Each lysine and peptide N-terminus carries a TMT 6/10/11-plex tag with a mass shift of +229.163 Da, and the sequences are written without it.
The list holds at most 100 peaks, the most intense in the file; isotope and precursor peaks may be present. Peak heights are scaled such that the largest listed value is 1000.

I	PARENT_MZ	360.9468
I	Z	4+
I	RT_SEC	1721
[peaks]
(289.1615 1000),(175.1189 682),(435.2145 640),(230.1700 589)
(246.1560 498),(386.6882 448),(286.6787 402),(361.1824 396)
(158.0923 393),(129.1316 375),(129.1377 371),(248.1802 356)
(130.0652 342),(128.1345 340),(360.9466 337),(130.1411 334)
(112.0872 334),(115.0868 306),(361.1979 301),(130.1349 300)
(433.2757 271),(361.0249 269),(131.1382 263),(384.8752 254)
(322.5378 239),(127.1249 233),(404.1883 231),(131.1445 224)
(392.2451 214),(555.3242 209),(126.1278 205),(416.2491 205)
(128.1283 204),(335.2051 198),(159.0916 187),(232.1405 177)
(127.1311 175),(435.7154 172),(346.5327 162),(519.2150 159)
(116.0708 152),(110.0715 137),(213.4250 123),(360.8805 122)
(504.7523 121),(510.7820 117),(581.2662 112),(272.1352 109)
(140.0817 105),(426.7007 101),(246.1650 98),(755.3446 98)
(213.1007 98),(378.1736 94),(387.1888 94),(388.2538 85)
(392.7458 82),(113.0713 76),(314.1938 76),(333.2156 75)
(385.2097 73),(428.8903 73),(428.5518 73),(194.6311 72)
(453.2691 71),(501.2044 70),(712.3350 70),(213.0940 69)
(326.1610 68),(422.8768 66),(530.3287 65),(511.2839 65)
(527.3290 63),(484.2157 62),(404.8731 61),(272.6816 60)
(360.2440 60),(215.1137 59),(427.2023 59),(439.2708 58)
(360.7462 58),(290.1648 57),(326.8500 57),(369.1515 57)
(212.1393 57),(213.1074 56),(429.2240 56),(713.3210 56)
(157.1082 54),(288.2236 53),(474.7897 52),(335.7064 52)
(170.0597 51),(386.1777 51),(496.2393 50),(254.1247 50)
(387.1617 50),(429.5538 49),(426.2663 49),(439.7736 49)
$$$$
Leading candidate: WRPPRDDGGR
Probability: 0.99
PTMs: only the fixed ones | Monoisotopic mass: 1439.7585 Da | Measured neutral mass: 1439.758 Da | Residues whose order the peaks leave open: P4-R5
Interpreted peaks:
y1: 175.1189
y2: 232.1405
y3: 289.1615
y4: 404.1883
y5: 519.2150
y7++: 386.6882
y8++: 435.2145
b1: 416.2491
b2++: 286.6787
b3++: 335.2051
b6+++: 346.5327
b7+++: 384.8752
y1-H2O: 157.1082
y1-NH3: 158.0923
y2-NH3: 215.1137
y3-NH3: 272.1352
y4-H2O: 386.1777
y4-NH3: 387.1617
y5-H2O: 501.2044
y7-NH3: 755.3446
y7-NH3++: 378.1736
y8-NH3++: 426.7007
y9-NH3++: 504.7523
b2-NH3: 555.3242
b5-NH3++: 453.2691
b6-NH3++: 510.7820
a1: 388.2538
p++++: 360.9466
int. PRDD: 484.2157
int. PPRDD: 581.2662
immonium R-NH3: 112.0872
immonium W: 159.0916
cleaved tag: 230.1700
reporter: 126.1278
reporter: 127.1249
reporter: 127.1311
reporter: 128.1283
reporter: 128.1345
reporter: 129.1316
reporter: 129.1377
reporter: 130.1349
reporter: 130.1411
reporter: 131.1382
reporter: 131.1445
y3 13C: 290.1648
b3++ 13C: 335.7064
p++++ 13C: 361.1979
b7+++ 13C: 385.2097
y7++ 13C: 387.1888
y8-NH3++ 13C: 427.2023
y8++ 13C: 435.7154
b6-NH3++ 13C: 511.2839

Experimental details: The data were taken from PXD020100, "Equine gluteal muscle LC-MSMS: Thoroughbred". The sample was taken from Equus caballus. The sample: strain: Thoroughbred; material: gluteus medius muscle; mixed groups: 5 RER-susceptible and 5 control horses in one TMT11 multiplex. Digestion was done with trypsin. Mass spectrometer: Q Exactive HF.